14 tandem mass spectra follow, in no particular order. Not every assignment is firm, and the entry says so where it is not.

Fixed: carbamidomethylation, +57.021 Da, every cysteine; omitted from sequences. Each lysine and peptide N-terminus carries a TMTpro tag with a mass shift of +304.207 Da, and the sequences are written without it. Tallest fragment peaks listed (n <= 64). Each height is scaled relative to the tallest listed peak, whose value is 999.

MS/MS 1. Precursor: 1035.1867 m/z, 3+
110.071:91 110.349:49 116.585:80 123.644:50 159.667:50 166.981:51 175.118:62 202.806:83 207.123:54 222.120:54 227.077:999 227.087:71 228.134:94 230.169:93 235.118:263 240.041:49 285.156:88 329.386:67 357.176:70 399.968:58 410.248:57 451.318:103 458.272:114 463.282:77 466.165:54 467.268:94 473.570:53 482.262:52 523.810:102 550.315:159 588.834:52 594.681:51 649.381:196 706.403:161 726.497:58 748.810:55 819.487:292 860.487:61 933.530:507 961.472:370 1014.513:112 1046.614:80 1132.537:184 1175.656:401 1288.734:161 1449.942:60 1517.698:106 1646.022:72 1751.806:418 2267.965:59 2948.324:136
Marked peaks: {"immonium H": 110.07, "y1": 175.12, "int(GLN)": 285.16, "int(NIE)": 357.18, "y4-CH4SO": 458.27, "b2": 463.28, "b3": 550.32, "b4": 649.38, "b5": 706.40, "b6": 819.49, "b7": 933.53, "y8-CH4SO": 961.47, "b8": 1046.61, "y10-CH4SO": 1132.54, "b9": 1175.66, "b10": 1288.73, "y13-CH4SO": 1517.70, "y15-CH4SO": 1751.81}
First choice: SASVGLNIELPHEQQGNPYQDISM[Oxidation]R (probable)
Mass error: +0.6 ppm
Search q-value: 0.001
Order taken from the database: S1-A2, P11-M24

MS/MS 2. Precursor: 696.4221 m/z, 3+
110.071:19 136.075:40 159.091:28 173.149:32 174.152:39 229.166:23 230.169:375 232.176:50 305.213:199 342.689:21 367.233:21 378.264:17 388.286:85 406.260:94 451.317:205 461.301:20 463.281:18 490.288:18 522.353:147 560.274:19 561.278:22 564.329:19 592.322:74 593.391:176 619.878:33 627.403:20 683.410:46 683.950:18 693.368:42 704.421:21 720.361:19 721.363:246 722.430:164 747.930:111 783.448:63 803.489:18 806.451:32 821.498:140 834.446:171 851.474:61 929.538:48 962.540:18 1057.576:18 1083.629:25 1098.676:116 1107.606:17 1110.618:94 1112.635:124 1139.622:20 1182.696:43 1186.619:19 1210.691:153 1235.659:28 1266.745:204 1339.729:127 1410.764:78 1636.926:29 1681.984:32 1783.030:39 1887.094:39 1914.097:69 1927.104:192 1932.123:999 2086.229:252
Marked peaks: {"tag ion": 305.21, "a1": 378.26, "b1": 406.26, "y1": 451.32, "b2": 463.28, "y2": 522.35, "a3": 564.33, "b3": 592.32, "y3": 593.39, "y6^2+": 627.40, "b7^2+": 683.41, "y7^2+": 683.95, "a4": 693.37, "y4-H2O": 704.42, "b4": 721.36, "y4": 722.43, "b8^2+": 747.93, "b9^2+": 783.45, "y5-H2O": 803.49, "a5": 806.45, "y5": 821.50, "b5": 834.45, "b6": 1266.75, "b10": 1636.93, "y10": 1681.98}
First choice: TGEEIKVEAAK (secure)
Mass error: -0.5 ppm
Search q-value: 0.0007
Order taken from the database: none

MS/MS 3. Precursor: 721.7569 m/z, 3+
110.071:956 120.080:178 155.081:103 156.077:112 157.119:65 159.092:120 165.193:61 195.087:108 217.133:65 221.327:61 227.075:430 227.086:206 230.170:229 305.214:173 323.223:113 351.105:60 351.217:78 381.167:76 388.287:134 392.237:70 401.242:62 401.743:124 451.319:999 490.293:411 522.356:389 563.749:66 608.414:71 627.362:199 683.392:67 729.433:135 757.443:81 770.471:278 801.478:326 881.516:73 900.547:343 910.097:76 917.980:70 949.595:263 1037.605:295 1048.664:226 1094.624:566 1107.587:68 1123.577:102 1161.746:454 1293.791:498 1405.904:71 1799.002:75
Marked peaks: {"immonium H": 110.07, "immonium W": 159.09, "int(HG)": 195.09, "tag ion": 305.21, "int(HGW)": 381.17, "y1": 451.32, "b2": 490.29, "y4": 770.47, "b5": 801.48, "b6": 900.55, "b7": 1037.61, "b8": 1094.62}
First choice: GQPLTVHGWIYGVK (secure)
Mass error: -0.4 ppm
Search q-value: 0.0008
Order taken from the database: G1-Q2, P3-T5, W9-I10, Y11-V13

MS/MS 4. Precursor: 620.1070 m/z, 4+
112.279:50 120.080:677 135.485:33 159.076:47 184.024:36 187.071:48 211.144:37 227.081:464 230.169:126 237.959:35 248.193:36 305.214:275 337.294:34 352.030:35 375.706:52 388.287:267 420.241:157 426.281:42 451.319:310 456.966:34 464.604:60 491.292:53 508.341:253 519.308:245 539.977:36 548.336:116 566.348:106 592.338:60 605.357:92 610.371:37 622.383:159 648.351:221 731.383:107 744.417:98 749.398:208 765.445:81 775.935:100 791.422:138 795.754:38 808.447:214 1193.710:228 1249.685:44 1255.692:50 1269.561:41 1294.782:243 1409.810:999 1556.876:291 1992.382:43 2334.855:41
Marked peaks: {"immonium F": 120.08, "int(GE-CO)": 159.08, "int(GE)": 187.07, "tag ion": 305.21, "b1": 420.24, "y1": 451.32, "y2": 508.34, "int(KD)": 548.34, "y3-NH3": 605.36, "y3": 622.38, "b3": 648.35, "b4-H2O": 731.38, "b4": 749.40, "y5-NH3": 791.42, "y5": 808.45, "b6": 1294.78, "b7": 1409.81, "b8": 1556.88}
First choice: DLDTLKDFIGENGK (secure)
Mass error: -0.2 ppm
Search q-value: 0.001
Order taken from the database: L2-D3, L5-K6, G10-E11

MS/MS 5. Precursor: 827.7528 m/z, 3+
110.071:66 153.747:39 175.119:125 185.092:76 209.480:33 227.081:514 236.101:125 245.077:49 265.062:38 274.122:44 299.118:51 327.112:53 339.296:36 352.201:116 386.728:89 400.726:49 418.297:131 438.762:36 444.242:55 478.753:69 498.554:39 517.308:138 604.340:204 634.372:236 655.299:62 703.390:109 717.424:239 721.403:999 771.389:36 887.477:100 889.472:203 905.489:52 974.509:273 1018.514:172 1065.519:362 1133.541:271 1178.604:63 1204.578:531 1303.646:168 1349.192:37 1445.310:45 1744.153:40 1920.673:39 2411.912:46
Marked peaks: {"y1": 175.12, "int(SP)": 185.09, "int(DE)": 245.08, "int(CL)": 274.12, "b1": 418.30, "y5": 517.31, "y6": 604.34, "b3": 634.37, "b4-H2O": 703.39, "y7": 717.42, "b4": 721.40, "b6-H2O": 887.48, "y9": 889.47, "b6": 905.49, "y10": 1018.51, "b7": 1065.52, "y11": 1133.54, "b8": 1178.60, "y12": 1204.58, "y13": 1303.65}
First choice: LTDSPSCLVADEGDISGTLAR (secure)
Mass error: -0.9 ppm
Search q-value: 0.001
Order taken from the database: T2-D3, P5-S6, G13-D14, G17-A20

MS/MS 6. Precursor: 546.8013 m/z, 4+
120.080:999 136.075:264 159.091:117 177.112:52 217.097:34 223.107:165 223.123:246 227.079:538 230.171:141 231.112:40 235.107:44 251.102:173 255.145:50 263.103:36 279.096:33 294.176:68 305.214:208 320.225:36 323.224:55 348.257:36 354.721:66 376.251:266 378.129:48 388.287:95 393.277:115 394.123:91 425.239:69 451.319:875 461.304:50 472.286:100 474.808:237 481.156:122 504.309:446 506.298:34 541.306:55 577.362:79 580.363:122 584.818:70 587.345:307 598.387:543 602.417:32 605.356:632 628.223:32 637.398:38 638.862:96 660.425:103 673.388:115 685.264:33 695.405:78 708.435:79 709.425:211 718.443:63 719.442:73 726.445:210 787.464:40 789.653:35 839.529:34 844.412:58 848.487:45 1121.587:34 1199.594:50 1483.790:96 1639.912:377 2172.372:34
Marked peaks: {"immonium F": 120.08, "immonium Y": 136.08, "int(AY)": 235.11, "int(YD-CO)": 251.10, "int(DF)": 263.10, "int(YD)": 279.10, "tag ion": 305.21, "a1": 348.26, "b1": 376.25, "int(DDF)": 378.13, "int(YDD)": 394.12, "y1": 451.32, "b2": 504.31, "a3": 577.36, "b3-H2O": 587.35, "b3": 605.36, "b4": 718.44}
First choice: AQTIAYDDFIQYK (uncertain)

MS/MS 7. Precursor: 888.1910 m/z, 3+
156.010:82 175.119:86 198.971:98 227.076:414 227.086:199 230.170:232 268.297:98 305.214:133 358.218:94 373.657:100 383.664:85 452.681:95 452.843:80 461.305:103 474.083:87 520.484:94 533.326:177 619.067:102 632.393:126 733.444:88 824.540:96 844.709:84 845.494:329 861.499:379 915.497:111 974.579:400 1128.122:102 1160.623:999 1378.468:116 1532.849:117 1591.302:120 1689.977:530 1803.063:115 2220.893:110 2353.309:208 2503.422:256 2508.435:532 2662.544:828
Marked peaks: {"y1": 175.12, "tag ion": 305.21, "b2": 533.33, "b3": 632.39, "b4": 733.44, "b5": 861.50, "y8": 915.50, "b6": 974.58, "parent": 2662.54}
First choice: LDVTQLPKPFQINAVNTR (probable)
Mass error: +1.8 ppm
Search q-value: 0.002
Order taken from the database: L1-D2, P7-F10, Q11-T17

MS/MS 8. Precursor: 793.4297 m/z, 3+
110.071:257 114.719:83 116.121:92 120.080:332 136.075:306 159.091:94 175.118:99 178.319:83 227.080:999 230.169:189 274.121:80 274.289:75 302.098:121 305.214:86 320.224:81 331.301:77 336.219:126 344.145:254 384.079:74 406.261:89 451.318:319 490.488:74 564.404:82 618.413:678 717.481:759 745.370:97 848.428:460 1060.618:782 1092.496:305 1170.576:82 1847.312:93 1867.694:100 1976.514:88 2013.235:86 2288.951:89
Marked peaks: {"y1": 175.12, "int(MAA)": 274.12, "int(DEG)": 302.10, "tag ion": 305.21, "int(LDD)": 344.15, "b1": 406.26, "b3": 618.41, "b4": 717.48, "y8": 848.43, "b7": 1060.62, "y10": 1092.50}
First choice: TVLVLDDILDEGETMAAIR (probable)
Mass error: -2.6 ppm
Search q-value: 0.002
Order taken from the database: V2-L3, L5-D7, D10-E11, G12-I18

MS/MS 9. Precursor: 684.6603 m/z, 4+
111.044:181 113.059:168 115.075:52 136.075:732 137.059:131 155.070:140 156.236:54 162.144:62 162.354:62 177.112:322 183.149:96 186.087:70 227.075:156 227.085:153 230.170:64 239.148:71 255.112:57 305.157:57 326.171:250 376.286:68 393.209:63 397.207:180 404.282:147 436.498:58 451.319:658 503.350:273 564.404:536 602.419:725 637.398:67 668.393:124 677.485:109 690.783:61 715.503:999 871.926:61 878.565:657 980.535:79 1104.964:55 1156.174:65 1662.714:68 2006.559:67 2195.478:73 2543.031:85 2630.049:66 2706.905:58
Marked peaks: {"immonium Y": 136.08, "int(AN)": 186.09, "int(PLD)": 326.17, "a1": 376.29, "int(PLDA)": 397.21, "b1": 404.28, "y1": 451.32, "b2": 503.35, "y2": 564.40, "b3": 602.42, "y3": 677.49, "b4": 715.50, "b5": 878.57}
First choice: VVVLYPLDALQTEGANALLK (probable)
Mass error: -0.3 ppm
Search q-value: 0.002
Order taken from the database: P6-A17

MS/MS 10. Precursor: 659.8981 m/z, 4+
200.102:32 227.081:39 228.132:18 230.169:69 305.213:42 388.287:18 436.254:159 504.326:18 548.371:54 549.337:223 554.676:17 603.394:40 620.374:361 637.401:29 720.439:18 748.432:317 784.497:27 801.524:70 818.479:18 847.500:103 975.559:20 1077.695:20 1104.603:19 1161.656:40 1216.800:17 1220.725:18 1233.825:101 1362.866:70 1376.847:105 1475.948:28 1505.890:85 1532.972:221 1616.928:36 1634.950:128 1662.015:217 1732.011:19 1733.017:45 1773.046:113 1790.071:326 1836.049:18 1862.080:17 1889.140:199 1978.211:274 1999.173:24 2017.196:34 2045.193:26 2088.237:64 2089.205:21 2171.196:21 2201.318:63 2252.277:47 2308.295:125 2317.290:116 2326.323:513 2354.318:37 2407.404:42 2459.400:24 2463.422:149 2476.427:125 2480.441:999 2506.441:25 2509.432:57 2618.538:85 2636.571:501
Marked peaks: {"tag ion": 305.21, "y2": 548.37, "b2": 549.34, "b3": 620.37, "a4": 720.44, "b4": 748.43, "y4-NH3": 784.50, "y4": 801.52, "y5-NH3": 1216.80, "y5": 1233.83, "y6": 1362.87, "b11": 1836.05, "y11": 1889.14, "y12-H2O": 1999.17, "y12": 2017.20, "y13": 2088.24, "b13": 2089.21, "parent": 2636.57}
First choice: IMAQIQEGVEKPRPK (probable)
Mass error: -1.2 ppm
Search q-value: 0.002
Order taken from the database: I1-M2, I5-V9, P12-R13, P14-K15

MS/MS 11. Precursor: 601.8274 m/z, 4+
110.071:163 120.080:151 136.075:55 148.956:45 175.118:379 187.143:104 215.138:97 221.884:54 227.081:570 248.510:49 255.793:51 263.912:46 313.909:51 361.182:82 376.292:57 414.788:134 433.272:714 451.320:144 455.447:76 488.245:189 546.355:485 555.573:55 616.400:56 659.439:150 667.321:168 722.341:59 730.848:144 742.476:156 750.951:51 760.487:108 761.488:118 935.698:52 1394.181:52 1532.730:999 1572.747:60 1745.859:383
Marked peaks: {"y1": 175.12, "int(LT-CO)": 187.14, "int(LT)": 215.14, "y3": 361.18, "b1": 433.27, "y8^2+": 488.25, "b2": 546.36, "b3": 659.44, "y12-NH3^2+": 722.34, "y12^2+": 730.85, "b4-H2O": 742.48, "b4": 760.49, "y15": 1745.86}
First choice: QILTIAQEIDRLESEADR (probable)
Mass error: -5.2 ppm
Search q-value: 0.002
Order taken from the database: I5-A6, Q7-D10, R11-E15, A16-D17

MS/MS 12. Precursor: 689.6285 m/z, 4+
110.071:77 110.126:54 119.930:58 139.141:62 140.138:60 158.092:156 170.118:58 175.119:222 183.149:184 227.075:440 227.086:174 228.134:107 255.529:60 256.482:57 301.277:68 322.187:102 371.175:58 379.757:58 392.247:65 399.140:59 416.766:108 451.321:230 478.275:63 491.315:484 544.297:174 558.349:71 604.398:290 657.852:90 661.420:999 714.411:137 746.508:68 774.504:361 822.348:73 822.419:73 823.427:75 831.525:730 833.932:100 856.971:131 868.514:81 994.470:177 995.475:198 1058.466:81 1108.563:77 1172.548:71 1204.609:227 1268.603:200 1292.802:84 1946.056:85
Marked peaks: {"y1-NH3": 158.09, "y1": 175.12, "int(LN)": 228.13, "y2": 322.19, "b1": 392.25, "y4": 478.28, "b2": 491.32, "b3": 604.40, "b4": 661.42, "a5": 746.51, "b5": 774.50, "y7-CH4SO": 822.42, "y7-CH4SO isotope": 823.43, "b6": 831.53, "y9-CH4SO": 994.47, "y9-CH4SO isotope": 995.48, "y9": 1058.47, "y11-CH4SO": 1204.61, "y11": 1268.60}
First choice: SVLGLGLSASLNAPIGDM[Oxidation]NFGVFR (probable)
Mass error: +5.4 ppm
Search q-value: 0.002
Order taken from the database: L7-A13, P14-I15, G16-F20, G21-V22

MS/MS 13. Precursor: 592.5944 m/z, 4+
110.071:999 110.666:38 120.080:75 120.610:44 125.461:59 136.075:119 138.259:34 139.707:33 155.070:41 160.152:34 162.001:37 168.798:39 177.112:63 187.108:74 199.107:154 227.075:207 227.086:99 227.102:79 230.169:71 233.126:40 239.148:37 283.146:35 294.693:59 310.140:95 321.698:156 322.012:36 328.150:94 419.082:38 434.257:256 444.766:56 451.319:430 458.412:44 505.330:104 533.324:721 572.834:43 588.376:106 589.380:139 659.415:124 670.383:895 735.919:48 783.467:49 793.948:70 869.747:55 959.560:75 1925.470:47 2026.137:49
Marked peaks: {"immonium H": 110.07, "int(SV)": 187.11, "int(PE-CO)": 199.11, "int(PE)": 227.10, "y2^2+": 294.69, "int(PET-H2O)": 310.14, "y3-NH3^2+": 321.70, "int(PET)": 328.15, "b1": 434.26, "y1": 451.32, "a2": 505.33, "b2": 533.32, "y2": 588.38, "y3": 659.42, "b3": 670.38}
First choice: EVHVPETISVAELAHK (probable)
Mass error: +1.3 ppm
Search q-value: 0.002
Order taken from the database: V4-L13

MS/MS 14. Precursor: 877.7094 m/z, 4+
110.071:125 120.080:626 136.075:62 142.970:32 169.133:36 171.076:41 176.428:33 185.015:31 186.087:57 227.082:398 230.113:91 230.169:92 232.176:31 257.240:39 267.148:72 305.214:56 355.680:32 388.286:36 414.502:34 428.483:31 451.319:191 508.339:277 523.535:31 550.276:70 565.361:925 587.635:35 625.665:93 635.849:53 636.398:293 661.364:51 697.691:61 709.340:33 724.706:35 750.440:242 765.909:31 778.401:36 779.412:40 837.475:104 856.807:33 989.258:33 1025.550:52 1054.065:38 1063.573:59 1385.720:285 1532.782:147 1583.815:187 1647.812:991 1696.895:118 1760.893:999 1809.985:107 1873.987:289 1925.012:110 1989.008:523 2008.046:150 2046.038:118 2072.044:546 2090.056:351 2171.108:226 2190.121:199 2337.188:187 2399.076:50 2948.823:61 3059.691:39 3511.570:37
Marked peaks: {"immonium F": 120.08, "int(NA)": 186.09, "tag ion": 305.21, "y1": 451.32, "y2": 508.34, "y3": 565.36, "b5^2+": 635.85, "y4": 636.40, "y5": 750.44, "y6": 837.48, "y8": 1025.55, "b6": 1385.72, "b7": 1532.78, "b8-CH4SO": 1583.82, "b8": 1647.81, "b9-CH4SO": 1696.90, "b9": 1760.89, "b10-CH4SO": 1809.99, "b10": 1873.99, "b11-CH4SO": 1925.01, "b11": 1989.01, "b12-H2O": 2072.04, "b12": 2090.06, "b13-H2O": 2171.11}
First choice: M[Oxidation]QEEKDFDLIDTVFFSTSNAGGK (secure)
Mass error: +0.7 ppm
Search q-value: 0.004
Order taken from the database: M1-K5, V13-F15, S16-T17

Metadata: Proteolytic enzyme: trypsin. Data acquired on Orbitrap Exploris 480. The peak lists were processed by MaxQuant, which moves fragments of known charge to their 1+ m/z.